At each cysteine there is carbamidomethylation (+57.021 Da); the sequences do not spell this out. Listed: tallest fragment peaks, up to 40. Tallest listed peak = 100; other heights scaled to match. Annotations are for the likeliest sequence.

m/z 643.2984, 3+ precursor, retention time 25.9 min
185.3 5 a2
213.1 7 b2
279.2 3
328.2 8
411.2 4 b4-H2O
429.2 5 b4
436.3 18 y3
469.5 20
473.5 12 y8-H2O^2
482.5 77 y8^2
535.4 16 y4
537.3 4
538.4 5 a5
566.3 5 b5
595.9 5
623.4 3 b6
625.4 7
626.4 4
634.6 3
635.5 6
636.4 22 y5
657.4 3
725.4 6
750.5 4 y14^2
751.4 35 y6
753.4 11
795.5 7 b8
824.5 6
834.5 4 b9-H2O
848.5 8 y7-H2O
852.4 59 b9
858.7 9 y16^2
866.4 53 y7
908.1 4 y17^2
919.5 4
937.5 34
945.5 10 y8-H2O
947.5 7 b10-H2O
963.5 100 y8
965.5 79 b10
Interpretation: IVSEHGGDGLPDDTVTCR, 99%
Chemical formula: C78H126N24O31S | Precursor error: -0.4 ppm | Bond coverage: 13 of 17 | Order not fixed by the main ion series: S3-E4, G7-D8, T16-R18

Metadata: Sample conditions: run type: fraction series; organism: Candidatus Nanohaloarchaeum antarcticus with Halorubrum lacusprofundi (enrichment co-culture); material: cells (whole cell protein extract); extract: SDS-PAGE gel slice, in-gel trypsin digest; fraction: gel slice 175-315 kDa. The protease here was trypsin. The data come from Orbitrap Fusion Lumos. Fragment m/z values are accurate only to about 0.5.